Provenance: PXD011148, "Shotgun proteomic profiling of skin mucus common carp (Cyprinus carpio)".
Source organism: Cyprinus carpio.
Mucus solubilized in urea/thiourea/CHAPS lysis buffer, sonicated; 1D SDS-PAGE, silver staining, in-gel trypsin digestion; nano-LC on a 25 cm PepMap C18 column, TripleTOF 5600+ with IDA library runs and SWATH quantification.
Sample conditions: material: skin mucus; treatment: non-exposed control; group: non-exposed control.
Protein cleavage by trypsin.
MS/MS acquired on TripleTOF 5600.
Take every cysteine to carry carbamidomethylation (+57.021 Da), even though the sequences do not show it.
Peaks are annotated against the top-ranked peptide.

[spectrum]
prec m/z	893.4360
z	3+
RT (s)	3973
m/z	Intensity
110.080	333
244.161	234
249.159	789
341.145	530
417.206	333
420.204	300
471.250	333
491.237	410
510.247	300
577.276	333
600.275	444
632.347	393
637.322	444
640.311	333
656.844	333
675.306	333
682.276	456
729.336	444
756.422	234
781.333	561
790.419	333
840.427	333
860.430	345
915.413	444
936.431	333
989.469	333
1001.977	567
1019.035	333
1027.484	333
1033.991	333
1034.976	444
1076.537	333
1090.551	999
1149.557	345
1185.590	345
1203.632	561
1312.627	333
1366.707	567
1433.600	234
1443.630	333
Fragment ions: 1090.551 is y(9); 1203.632 is y(10); 1366.707 is y(11); 682.276 is b(6); 781.333 is b(7); 600.275 is b(11) 2+; 1312.627 is b(12); 1185.590 is y(10)-H2O; 729.336 is b(13)-H2O 2+; 471.250 is DELI internal
Peptide: GNCNVHVYTGPLYLTETNDELIR (very likely, 90%)
Explained intensity: 31% | Bonds covered: 6 of 22 | Observed mass: 2677.286 Da | Stretches of unproven order: G1-H6, Y8-P11, T15-R23